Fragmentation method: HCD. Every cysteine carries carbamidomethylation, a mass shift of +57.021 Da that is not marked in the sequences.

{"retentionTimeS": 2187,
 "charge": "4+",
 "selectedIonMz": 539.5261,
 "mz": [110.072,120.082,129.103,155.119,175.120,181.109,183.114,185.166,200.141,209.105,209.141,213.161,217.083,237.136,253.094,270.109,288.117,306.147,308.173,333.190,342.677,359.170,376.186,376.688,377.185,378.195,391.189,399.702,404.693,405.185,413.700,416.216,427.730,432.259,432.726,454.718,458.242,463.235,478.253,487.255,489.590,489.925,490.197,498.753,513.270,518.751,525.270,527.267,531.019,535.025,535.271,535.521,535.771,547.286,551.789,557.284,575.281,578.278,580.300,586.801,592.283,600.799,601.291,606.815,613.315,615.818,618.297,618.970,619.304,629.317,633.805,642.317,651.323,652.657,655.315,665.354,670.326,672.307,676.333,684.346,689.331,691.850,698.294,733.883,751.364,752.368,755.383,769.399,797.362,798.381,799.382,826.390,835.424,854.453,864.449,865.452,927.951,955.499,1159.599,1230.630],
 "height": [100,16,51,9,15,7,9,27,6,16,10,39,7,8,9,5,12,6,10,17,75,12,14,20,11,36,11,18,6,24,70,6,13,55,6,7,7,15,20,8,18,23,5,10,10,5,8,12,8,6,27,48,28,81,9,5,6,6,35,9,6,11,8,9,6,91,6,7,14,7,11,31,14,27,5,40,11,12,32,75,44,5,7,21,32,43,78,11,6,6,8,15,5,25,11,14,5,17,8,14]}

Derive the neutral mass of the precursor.
In daltons, 2154.075, from (m/z − 1.00728) × 4.

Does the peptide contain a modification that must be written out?
No, none to report.

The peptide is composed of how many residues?
It has 21 residues.

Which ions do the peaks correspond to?
- imm H, 110.072
- imm F, 120.082
- y1, 175.120
- internal AH-28, 181.109
- b2-17, 183.114
- b2, 200.141
- internal AH, 209.105
- internal HV-28, 209.141
- internal TD, 217.083
- internal HV, 237.136
- internal HD, 253.094
- internal GFT, 306.147
- internal AHV, 308.173
- y3, 333.190
- y6^2, 342.677
- internal AGFT, 377.185
- y7^2, 378.195
- b8-18^2, 404.693
- b8-17^2, 405.185
- b8^2, 413.700
- b4, 416.216
- y8^2, 427.730
- y4, 432.259
- b9-17^2, 454.718
- b9^2, 463.235
- y9^2, 478.253
- b5, 487.255
- y14^3, 489.590
- y14^3+i, 489.925
- b10^2, 498.753
- y15^3, 513.270
- b11-17^2, 518.751
- b11^2, 527.267
- parent-18^4, 535.025
- parent-17^4, 535.271
- parent-17^4+i, 535.521
- parent-17^4+2i, 535.771
- y5, 547.286
- y10^2, 551.789
- b17^3, 575.281
- y11^2, 580.300
- b12-17^2, 592.283
- b12^2, 600.799
- y12-18^2, 606.815
- y12^2, 615.818
- b6, 618.297
- y18^3, 618.970
- y18^3+i, 619.304
- b13-18^2, 642.317
- b13^2, 651.323
- y19^3, 652.657
- y13^2, 665.354
- b7-17, 672.307
- y20^3, 676.333
- y6, 684.346
- b7, 689.331
- b14-18^2, 691.850
- y14^2, 733.883
- y7, 755.383
- y15^2, 769.399
- b8, 826.390
- y8, 854.453
- y18^2, 927.951
- y9, 955.499
- y11, 1159.599
- y12, 1230.630

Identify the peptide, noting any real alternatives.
{"KATDAMAHVAGFTVAHDVSAR": 0.99}